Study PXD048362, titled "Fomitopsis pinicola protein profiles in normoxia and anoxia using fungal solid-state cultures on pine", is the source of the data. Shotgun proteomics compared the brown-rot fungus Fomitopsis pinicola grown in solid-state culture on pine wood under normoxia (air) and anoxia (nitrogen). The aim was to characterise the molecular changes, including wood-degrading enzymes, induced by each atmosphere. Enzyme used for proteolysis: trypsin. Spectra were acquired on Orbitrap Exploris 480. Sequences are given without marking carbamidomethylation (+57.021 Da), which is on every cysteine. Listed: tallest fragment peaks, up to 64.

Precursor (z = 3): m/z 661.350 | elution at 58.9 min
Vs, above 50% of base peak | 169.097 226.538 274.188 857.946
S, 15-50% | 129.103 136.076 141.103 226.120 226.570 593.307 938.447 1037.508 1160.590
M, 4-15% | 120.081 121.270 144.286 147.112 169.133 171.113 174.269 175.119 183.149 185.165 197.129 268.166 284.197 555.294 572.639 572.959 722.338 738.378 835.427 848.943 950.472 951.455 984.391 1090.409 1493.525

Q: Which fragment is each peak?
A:
y1: 175.12
y2: 274.19
y5: 593.31
y6: 722.34
y7: 835.43
y8: 950.47
y10: 1160.59
y15++: 857.95
b2: 169.10
b3: 268.17
y15-H2O++: 848.94
a2: 141.10
internal PV-CO: 169.13
internal PV: 197.13
internal PQ: 226.12
imm(F): 120.08

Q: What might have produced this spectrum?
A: APVPQSNKPIDLEGFDVR
How sure: very high, 99%

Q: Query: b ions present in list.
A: b2 and b3.

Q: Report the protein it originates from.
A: Cystathionine gamma-synthase (FOMPIDRAFT_1117792, S8FNA6, Fomitopsis schrenkii), residues 39 to 56.

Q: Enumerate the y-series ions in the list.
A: y1, y2, y5, y6, y7, y8, y10 and y15.

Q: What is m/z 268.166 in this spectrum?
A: Ion: b3. m/z: 268.166. Corresponds to the first 3 residues (APV), charge 1+.